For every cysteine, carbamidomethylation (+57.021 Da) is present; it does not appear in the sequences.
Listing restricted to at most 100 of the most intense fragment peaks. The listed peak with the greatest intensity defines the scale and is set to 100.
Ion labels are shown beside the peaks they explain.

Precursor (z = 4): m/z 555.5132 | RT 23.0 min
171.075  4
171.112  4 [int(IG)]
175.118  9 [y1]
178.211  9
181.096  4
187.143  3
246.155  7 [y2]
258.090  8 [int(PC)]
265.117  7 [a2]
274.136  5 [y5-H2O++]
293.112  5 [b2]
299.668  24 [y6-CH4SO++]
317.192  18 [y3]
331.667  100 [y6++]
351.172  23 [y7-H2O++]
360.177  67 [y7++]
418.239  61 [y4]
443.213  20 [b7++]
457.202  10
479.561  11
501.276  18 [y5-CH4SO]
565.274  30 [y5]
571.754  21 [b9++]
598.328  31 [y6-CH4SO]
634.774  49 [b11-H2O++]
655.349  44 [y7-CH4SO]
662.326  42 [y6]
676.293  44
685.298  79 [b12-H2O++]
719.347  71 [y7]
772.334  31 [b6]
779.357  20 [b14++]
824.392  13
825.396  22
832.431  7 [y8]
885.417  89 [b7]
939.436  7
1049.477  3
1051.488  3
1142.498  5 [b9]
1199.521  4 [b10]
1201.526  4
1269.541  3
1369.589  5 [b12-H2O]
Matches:
1. YEHRADLPCGSTIGPM[+15.9949]TAAR [99%]
Modifications: oxidation on M16 | Elemental formula: C92H147N29O31S2 | Precursor error: -1.0 ppm | Explained intensity: 87% | Bond coverage: 13 of 19 | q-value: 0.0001 | From protein: Probable M18 family aminopeptidase 2 (apeB, I7FLC6) | Location: 361-380

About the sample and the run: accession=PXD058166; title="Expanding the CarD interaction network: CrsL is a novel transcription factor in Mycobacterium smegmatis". The sample derives from Mycolicibacterium smegmatis. Proteolytic enzyme: trypsin. Acquisition: HCD on Orbitrap Fusion Lumos.